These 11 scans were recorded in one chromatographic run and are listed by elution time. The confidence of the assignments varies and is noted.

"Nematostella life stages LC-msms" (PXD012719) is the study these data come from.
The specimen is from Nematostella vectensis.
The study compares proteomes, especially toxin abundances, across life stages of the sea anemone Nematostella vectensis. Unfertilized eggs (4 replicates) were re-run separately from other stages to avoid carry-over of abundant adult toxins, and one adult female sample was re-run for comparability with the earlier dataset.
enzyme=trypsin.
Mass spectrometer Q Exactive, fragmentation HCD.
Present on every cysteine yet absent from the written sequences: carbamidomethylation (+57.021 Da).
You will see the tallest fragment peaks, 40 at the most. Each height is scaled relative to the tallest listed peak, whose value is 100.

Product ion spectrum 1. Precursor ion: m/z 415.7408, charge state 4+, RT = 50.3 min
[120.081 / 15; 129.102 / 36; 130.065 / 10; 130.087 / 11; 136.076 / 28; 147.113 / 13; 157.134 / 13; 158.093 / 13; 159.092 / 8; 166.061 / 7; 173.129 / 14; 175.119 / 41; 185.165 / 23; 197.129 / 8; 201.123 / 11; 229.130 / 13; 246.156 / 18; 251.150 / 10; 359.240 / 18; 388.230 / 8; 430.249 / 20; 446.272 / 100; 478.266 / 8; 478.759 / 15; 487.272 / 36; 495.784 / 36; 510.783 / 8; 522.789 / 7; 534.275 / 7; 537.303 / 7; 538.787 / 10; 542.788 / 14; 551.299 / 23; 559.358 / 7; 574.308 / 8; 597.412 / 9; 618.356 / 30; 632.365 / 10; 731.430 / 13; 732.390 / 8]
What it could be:
#1 QIRPHVQNQISIAR (very strong, 99%)
Elemental formula: C71H122N26O20
Monoisotopic mass: 1658.9329 Da
Explained intensity: 54%
Order not shown by the fragments: Q1-H5
Fragment ions: y1 +R at 175.119 | y2 +A at 246.156 | y3 +I at 359.240 | y4 +S at 446.272 | y5 +I at 559.358 | b5 at 632.365 | b6 +V at 731.430 | b7^2+ +Q at 430.249 | b8^2+ +N at 487.272 | b9^2+ +Q at 551.299 | y1-NH3 at 158.093 | y2-NH3 at 229.130 | b8-H2O^2+ at 478.266 | b8-NH3^2+ at 478.759 | b9-NH3^2+ at 542.788 | int. IS-CO at 173.129 | int. IS at 201.123

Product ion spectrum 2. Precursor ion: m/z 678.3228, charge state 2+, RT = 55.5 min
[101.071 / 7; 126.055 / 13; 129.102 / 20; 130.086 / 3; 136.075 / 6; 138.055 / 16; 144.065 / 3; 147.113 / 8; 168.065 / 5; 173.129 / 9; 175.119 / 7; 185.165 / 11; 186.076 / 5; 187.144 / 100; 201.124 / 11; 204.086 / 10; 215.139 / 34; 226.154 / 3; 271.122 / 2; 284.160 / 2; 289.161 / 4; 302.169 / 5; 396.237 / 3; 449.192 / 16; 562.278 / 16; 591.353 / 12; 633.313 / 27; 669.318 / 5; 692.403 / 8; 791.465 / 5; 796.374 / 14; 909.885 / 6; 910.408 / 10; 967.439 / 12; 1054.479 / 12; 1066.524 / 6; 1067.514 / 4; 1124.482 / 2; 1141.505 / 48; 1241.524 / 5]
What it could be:
#1 TLSSGNYALCNR (very strong, 99%)
Elemental formula: C55H90N18O20S
Monoisotopic mass: 1354.6299 Da
Explained intensity: 67%
Order not shown by the fragments: T1-L2, G5-N6
Fragment ions: y1 +R at 175.119 | y2 +N at 289.161 | y3 +C at 449.192 | y4 +L at 562.278 | y5 +A at 633.313 | y6 +Y at 796.374 | y8 +GN at 967.439 | y9 +S at 1054.479 | y10 +S at 1141.505 | b2 +TL at 215.139 | b3 +S at 302.169 | y10-NH3 at 1124.482 | b3-H2O at 284.160 | a2 at 187.144 | precursor-H2O^2+ at 669.318 | int. LS-CO at 173.129 | int. LS at 201.124 | imm(Y) at 136.075

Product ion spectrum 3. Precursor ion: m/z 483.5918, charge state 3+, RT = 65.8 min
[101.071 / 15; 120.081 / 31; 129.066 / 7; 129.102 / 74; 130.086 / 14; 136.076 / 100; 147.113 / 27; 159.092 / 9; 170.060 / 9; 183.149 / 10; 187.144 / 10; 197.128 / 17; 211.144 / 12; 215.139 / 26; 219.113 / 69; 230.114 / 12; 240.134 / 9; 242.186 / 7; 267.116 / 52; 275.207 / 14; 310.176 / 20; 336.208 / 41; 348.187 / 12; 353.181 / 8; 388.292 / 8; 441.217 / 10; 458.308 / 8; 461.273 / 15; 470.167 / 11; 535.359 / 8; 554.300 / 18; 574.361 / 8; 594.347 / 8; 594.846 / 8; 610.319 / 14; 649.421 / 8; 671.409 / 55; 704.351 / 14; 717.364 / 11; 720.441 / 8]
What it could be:
#1 KIAQQYYLMYK (very strong, 99%)
Elemental formula: C69H105N15O17S
Monoisotopic mass: 1447.7534 Da
Explained intensity: 36%
Order not shown by the fragments: K1-I2, A3-Y6
Fragment ions: y1 +K at 147.113 | y2 +Y at 310.176 | y3 +M at 441.217 | y4 +L at 554.300 | y5 +Y at 717.364 | b2 +KI at 242.186 | y1-H2O at 129.102 | y1-NH3 at 130.086 | imm(Q) at 101.071 | imm(Y) at 136.076

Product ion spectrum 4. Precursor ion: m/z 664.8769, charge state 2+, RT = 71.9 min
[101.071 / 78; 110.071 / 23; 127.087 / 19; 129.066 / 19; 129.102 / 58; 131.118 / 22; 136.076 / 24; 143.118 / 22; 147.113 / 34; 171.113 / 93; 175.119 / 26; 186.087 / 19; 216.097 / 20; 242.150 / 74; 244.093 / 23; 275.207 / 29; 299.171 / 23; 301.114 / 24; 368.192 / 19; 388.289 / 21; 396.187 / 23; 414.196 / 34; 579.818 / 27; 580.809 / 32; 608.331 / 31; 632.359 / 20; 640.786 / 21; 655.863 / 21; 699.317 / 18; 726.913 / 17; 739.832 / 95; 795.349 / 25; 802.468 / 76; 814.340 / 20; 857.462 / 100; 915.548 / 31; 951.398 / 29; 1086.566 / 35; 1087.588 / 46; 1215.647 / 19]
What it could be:
#1 LGAGDLGIEDIKK (very strong, 99%)
Elemental formula: C58H101N15O20
Monoisotopic mass: 1327.7347 Da
Explained intensity: 61%
Order not shown by the fragments: G7-I8, E9-D10
Fragment ions: y1 +K at 147.113 | y2 +K at 275.207 | y3 +I at 388.289 | y5 +ED at 632.359 | y7 +GI at 802.468 | y8 +L at 915.548 | y10 +GD at 1087.588 | y11^2+ +A at 579.818 | y12 +G at 1215.647 | y12^2+ at 608.331 | b2 +LG at 171.113 | b3 +A at 242.150 | b4 +G at 299.171 | b5 +D at 414.196 | y1-H2O at 129.102 | b5-H2O at 396.187 | a2 at 143.118 | precursor-H2O^2+ at 655.863 | int. GA-CO at 101.071 | int. GA at 129.066 | int. GAG at 186.087 | int. AGD at 244.093 | int. GAGD at 301.114

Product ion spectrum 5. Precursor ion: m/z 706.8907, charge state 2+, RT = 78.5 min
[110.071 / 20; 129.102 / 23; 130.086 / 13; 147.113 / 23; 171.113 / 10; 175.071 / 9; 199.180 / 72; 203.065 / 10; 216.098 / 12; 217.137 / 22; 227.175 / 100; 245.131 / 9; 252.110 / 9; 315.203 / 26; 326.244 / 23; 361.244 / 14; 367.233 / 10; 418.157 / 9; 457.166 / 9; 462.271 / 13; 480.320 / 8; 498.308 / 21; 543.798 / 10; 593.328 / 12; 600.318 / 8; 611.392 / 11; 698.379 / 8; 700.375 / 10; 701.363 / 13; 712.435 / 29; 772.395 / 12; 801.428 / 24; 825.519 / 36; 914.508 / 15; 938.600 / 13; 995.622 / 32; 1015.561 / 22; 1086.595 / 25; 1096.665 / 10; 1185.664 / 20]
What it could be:
#1 DSNTGLLTLHTLK (very strong, 99%)
Elemental formula: C61H105N17O21
Monoisotopic mass: 1411.7671 Da
Explained intensity: 37%
Order not shown by the fragments: D1-S2, T11-L12
Fragment ions: y1 +K at 147.113 | y3 +TL at 361.244 | y4 +H at 498.308 | y5 +L at 611.392 | y6 +T at 712.435 | y7 +L at 825.519 | y8 +L at 938.600 | y9 +G at 995.622 | y10 +T at 1096.665 | b2 +DS at 203.065 | b4 +NT at 418.157 | y1-H2O at 129.102 | y1-NH3 at 130.086 | b5-H2O at 457.166 | a2 at 175.071 | precursor-NH3^2+ at 698.379 | imm(H) at 110.071

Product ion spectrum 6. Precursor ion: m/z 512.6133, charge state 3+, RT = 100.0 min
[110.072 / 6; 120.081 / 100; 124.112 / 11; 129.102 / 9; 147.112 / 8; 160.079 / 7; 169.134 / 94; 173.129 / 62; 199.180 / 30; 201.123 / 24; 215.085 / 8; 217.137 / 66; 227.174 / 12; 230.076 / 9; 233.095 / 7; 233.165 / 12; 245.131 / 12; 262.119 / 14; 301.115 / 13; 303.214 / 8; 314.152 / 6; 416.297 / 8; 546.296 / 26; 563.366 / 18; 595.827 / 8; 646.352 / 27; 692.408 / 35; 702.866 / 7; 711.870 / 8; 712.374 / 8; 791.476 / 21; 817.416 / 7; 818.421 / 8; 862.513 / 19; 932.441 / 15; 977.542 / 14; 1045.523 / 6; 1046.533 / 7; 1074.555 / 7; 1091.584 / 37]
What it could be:
#1 IMTVNDAVEFLRK (very strong, 99%)
Elemental formula: C68H114N18O20S
Monoisotopic mass: 1534.8177 Da
Explained intensity: 71%
Order not shown by the fragments: none
Fragment ions: y1 +K at 147.112 | y2 +R at 303.214 | y3 +L at 416.297 | y4 +F at 563.366 | y5 +E at 692.408 | y6 +V at 791.476 | y7 +A at 862.513 | y8 +D at 977.542 | y9 +N at 1091.584 | y9^2+ at 546.296 | y10^2+ +V at 595.827 | y11^2+ +T at 646.352 | y12^2+ +M at 711.870 | b2 +IM at 245.131 | y1-H2O at 129.102 | y9-NH3 at 1074.555 | y12-H2O^2+ at 702.866 | a2 at 217.137 | int. TV-CO at 173.129 | int. TV at 201.123 | int. MT-H2O at 215.085 | int. ND at 230.076 | int. MT at 233.095 | int. NDA at 301.115 | imm(F) at 120.081 | y12^2+ isotope at 712.374
Apparently also in the isolation window: GGFILLDGETFHVK (3+), giving b3 at 262.119 | y7 at 817.416 | y8 at 932.441 | y9 at 1045.523

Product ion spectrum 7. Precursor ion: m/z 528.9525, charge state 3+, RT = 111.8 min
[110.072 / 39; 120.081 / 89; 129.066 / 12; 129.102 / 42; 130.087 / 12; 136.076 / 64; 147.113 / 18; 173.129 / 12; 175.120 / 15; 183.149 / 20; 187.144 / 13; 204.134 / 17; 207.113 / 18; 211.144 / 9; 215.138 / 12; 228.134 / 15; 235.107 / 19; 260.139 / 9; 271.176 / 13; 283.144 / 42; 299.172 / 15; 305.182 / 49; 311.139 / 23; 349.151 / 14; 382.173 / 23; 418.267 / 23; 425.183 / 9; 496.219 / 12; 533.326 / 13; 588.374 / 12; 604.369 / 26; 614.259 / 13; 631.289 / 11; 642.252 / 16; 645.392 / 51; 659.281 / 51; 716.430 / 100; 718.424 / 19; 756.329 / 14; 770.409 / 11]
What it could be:
#1 FYAYNPLAGGILTGK (very strong, 99%)
Elemental formula: C76H113N17O20
Monoisotopic mass: 1583.8348 Da
Explained intensity: 81%
Order not shown by the fragments: F1-Y2, Y4-N5, G10-I11
Fragment ions: y1 +K at 147.113 | y2 +G at 204.134 | y3 +T at 305.182 | y4 +L at 418.267 | y6 +GI at 588.374 | y7 +G at 645.392 | y8 +A at 716.430 | b2 +FY at 311.139 | b3 +A at 382.173 | b5 +YN at 659.281 | b6 +P at 756.329 | y1-H2O at 129.102 | y1-NH3 at 130.087 | b5-NH3 at 642.252 | a2 at 283.144 | a5 at 631.289 | int. AG at 129.066 | int. PL-CO at 183.149 | int. LT-CO at 187.144 | int. YA-CO at 207.113 | int. PL at 211.144 | int. LT at 215.138 | int. GGI at 228.134 | int. YA at 235.107 | int. LAGG at 299.172 | int. AYN at 349.151 | imm(F) at 120.081 | imm(Y) at 136.076

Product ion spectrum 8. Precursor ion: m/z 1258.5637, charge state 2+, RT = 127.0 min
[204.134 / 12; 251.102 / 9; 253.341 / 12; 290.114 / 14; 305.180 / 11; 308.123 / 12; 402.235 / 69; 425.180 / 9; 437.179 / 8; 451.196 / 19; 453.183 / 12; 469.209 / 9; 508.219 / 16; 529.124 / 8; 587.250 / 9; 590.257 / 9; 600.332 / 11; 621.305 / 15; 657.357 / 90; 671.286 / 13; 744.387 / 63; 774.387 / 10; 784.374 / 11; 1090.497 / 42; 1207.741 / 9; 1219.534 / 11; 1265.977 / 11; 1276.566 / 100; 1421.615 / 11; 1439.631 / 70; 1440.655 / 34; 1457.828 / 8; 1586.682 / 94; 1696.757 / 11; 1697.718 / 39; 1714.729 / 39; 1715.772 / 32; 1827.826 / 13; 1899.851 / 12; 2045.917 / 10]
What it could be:
#1 GYSYFALQFYGECWSGPTPTGK (very strong, 99%)
Elemental formula: C118H158N26O34S
Monoisotopic mass: 2515.1154 Da
Explained intensity: 78%
Order not shown by the fragments: G1-S3, F5-A6, Q8-F9, P17-T18, G21-K22
Fragment ions: y2 +GK at 204.134 | y3 +T at 305.180 | y4 +P at 402.235 | y6 +PT at 600.332 | y7 +G at 657.357 | y8 +S at 744.387 | y10 +CW at 1090.497 | y11 +E at 1219.534 | y12 +G at 1276.566 | y13 +Y at 1439.631 | y15 +QF at 1714.729 | y16 +L at 1827.826 | y18 +FA at 2045.917 | b3 +GYS at 308.123 | b13 at 1586.682 | y13-H2O at 1421.615 | y15-H2O at 1696.757 | y15-NH3 at 1697.718 | b3-H2O at 290.114 | b4-H2O at 453.183 | b6-H2O at 671.286 | b7-H2O at 784.374 | int. YS at 251.102 | int. SYFA at 469.209

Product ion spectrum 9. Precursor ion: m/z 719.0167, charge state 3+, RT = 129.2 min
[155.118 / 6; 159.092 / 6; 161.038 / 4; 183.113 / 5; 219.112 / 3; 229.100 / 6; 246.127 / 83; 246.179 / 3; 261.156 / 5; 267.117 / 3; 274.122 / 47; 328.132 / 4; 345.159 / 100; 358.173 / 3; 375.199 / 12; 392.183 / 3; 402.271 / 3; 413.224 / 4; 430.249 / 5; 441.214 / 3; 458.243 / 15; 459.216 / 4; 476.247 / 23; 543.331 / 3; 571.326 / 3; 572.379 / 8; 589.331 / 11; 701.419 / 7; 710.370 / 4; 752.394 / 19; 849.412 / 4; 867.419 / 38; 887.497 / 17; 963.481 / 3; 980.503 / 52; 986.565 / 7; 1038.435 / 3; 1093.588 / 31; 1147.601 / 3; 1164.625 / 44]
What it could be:
#1 YMSQTPVCAMVWEGLGVVK (strong, 90%)
Elemental formula: C96H151N23O27S3
Monoisotopic mass: 2154.0312 Da
Explained intensity: 9%
Order not shown by the fragments: Y1-A9, G14-L15, G16-V17, V18-K19
Fragment ions: y2 +VK at 246.179 | y4 +GV at 402.271 | y6 +GL at 572.379 | y7 +E at 701.419 | y8 +W at 887.497 | y9 +V at 986.565 | b9 at 1038.435 | a2 at 267.117 | imm(W) at 159.092

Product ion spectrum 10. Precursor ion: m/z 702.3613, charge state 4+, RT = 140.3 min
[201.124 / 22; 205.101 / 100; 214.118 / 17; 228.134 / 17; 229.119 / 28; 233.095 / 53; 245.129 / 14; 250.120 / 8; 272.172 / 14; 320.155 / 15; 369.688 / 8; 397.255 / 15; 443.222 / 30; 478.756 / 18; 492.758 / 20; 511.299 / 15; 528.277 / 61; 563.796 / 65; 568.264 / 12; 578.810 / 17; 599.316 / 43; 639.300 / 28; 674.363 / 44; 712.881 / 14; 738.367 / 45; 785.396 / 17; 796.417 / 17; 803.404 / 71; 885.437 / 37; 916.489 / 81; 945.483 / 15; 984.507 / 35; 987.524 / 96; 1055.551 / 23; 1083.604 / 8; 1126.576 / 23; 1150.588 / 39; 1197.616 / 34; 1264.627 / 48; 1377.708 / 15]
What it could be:
#1 MTPFWHAVFVAAALNYAIEYNHLK (strong, 90%)
Elemental formula: C135H192N32O32S
Monoisotopic mass: 2805.4101 Da
Explained intensity: 57%
Order not shown by the fragments: M1-T2, P3-A13, H22-K24
Fragment ions: y3 +HLK at 397.255 | y4 +N at 511.299 | y5 +Y at 674.363 | y6 +E at 803.404 | y7 +I at 916.489 | y8 +A at 987.524 | y9 +Y at 1150.588 | y10 +N at 1264.627 | y11 +L at 1377.708 | b2 +MT at 233.095 | y6-H2O at 785.396 | a2 at 205.101 | int. AAA at 214.118 | int. LN at 228.134 | int. PF at 245.129 | int. PFWH at 568.264 | int. PFWHA at 639.300 | int. PFWHAV at 738.367

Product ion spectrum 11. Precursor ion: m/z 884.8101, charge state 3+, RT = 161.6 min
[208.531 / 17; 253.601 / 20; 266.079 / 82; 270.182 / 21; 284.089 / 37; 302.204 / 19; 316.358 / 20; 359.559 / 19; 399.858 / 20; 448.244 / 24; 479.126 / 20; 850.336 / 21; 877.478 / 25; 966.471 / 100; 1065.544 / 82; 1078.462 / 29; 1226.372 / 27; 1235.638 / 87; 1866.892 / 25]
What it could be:
#1 AKFTSPSLTQSGLVGLVEEFISDVK (weak, 60%)
Fragment ions: y4 at 448.244 | y8 at 966.471 | y9 +V at 1065.544 | y11 +GL at 1235.638 | int. GLV at 270.182